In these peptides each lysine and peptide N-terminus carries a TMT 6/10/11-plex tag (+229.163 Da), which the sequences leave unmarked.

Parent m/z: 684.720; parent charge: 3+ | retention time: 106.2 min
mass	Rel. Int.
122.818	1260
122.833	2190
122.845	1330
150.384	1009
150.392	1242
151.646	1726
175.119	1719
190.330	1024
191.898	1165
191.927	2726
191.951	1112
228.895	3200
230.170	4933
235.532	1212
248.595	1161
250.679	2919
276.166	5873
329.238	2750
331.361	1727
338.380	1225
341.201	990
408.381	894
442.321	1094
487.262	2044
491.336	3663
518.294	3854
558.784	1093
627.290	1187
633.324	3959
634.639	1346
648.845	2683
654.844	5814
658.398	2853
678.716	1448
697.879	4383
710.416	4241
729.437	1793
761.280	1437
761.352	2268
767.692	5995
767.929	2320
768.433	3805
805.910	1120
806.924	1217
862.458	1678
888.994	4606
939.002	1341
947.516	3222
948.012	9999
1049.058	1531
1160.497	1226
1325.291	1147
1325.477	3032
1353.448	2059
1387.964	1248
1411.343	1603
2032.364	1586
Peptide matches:
- VLTDAFAKN(+0.98)DIETR (99%)
Matched intensity: 38%
Bonds covered: 8 of 13
Order not shown by the fragments: T3-D4, F6-N9, I11-E12
Matched peaks: y1 at 175.119, intact tag at 230.170, y2 at 276.166, b1 at 329.238, b2 at 442.321, y4 at 518.294, y5 at 633.324, b4 at 658.398, precursor-18^3+ at 678.716, y10^2+ at 697.879, b9^2+ at 710.416, b5 at 729.437, b10^2+ at 767.929, b10^2+ iso1 at 768.433, y12^2+ at 805.910, y13^2+ at 862.458, b12^2+ at 888.994

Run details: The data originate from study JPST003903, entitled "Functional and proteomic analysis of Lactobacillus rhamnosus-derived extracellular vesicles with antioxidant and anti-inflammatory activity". The sample was sourced from Lacticaseibacillus rhamnosus. Proteolysis: trypsin. The experiment used HCD for fragmentation.